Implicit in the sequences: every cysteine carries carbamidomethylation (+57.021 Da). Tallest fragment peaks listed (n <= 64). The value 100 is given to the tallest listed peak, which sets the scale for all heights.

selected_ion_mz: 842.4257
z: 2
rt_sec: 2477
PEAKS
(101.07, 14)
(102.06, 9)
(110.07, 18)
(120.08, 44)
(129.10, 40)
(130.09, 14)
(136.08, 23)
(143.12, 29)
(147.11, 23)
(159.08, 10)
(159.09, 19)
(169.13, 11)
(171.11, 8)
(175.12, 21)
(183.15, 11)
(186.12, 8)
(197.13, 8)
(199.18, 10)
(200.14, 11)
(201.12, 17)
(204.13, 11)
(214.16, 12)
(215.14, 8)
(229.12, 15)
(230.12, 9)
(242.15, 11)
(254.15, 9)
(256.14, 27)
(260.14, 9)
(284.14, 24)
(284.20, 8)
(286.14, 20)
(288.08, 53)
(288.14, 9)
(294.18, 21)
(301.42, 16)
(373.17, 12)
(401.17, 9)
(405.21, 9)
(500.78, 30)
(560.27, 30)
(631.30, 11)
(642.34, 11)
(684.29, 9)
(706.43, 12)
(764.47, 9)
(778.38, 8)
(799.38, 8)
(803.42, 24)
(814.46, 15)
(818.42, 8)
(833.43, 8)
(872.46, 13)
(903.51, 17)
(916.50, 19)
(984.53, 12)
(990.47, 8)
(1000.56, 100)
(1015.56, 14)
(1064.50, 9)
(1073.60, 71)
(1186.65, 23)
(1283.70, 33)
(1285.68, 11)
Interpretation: N[Deamidated]GDLPWPPLRNEFK (very strong)
Molecular formula: C78H114N20O22
Intensity explained: 44%
Cleavages seen: 7 of 13
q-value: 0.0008
Source protein: Dihydrofolate reductase (DHFR, F6PUB9)
Position in protein: 20-33
Precursor neutral mass: 1682.837 Da
Order not fixed by the main ion series: N1-D3, P8-E12
Fragment matches:
147.11  y1
294.18  y2
903.51  y7
1000.56  y8
500.78  y8++
1186.65  y9
1283.70  y10
642.34  y10++
288.08  b3
401.17  b4
684.29  b6
129.10  y1-H2O
130.09  y1-NH3
405.21  y3-H2O
373.17  a4
833.43  prec-H2O++
286.14  internal GDL
102.06  imm E
120.08  imm F
159.09  imm W

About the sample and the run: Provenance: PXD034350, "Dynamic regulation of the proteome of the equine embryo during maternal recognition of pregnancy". Sample species: Equus caballus. Experimental condition: material: embryo (conceptus). Protein cleavage by trypsin. Recorded with HCD fragmentation (instrument: Q Exactive HF).